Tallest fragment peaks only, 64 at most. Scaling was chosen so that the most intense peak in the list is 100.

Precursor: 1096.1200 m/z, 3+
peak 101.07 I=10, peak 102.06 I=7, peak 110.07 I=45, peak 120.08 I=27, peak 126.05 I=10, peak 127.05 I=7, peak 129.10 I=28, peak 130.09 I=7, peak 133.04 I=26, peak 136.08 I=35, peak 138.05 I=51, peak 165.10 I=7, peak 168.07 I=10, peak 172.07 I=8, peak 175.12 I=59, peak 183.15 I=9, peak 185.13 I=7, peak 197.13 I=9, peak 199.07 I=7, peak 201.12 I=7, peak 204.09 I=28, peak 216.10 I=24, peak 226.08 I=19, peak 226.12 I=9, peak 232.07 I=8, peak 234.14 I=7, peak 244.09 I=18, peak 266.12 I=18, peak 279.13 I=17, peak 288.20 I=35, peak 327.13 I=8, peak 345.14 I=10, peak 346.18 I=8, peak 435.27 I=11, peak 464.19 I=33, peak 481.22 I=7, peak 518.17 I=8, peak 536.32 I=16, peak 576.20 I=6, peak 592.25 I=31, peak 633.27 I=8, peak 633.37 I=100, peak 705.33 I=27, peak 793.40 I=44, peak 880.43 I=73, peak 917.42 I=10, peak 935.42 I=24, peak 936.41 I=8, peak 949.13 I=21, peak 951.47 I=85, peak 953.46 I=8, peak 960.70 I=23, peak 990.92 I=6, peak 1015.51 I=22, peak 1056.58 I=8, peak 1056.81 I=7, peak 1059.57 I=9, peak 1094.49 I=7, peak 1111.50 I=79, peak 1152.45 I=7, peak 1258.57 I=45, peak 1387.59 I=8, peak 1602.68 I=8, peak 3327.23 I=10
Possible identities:
#1 YYHQLTEGC(+57.02)GNEAC(+57.02)TNEFC(+57.02)ASC(+57.02)PTFLR with an M+1 precursor (0.55)
#2 YYHQLTEGC(+57.02)GN(+0.98)EAC(+57.02)TNEFC(+57.02)ASC(+57.02)PTFLR (0.25)
#3 YYHQLTEGC(+57.02)GNEAC(+57.02)TN(+0.98)EFC(+57.02)ASC(+57.02)PTFLR (0.05)
Protein match: Ubiquitin-protein ligase E3A (UBE3A, Q05086); Observed mass: 3285.338 Da (M+1 peak)
Assigned peaks under the best match: 633.37 = y5, 951.47 = y8, 1111.50 = y9, 880.43 = y7, 175.12 = y1, 110.07 = H immonium, 1258.57 = y10, 793.40 = y6, 288.20 = y2, 136.08 = Y immonium, 464.19 = b3, 592.25 = b4, 120.08 = F immonium, 705.33 = b5, 133.04 = C(cam) immonium, 935.42 = b7, 216.10 = int. TN, 226.08 = int. NE-H2O, 244.09 = int. NE, 266.12 = int. HQ, 536.32 = y4, 435.27 = y3, 917.42 = b7-H2O, 101.07 = Q immonium, 345.14 = int. TNE, 1602.68 = y13, 232.07 = int. AC(+57.02), 327.13 = b2, 346.18 = int. PTF, 1387.59 = y11, 172.07 = int. GN, 102.06 = E immonium, 1094.49 = y9-NH3

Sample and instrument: The sample is from Homo sapiens. The digestion used trypsin. Fragmentation = HCD.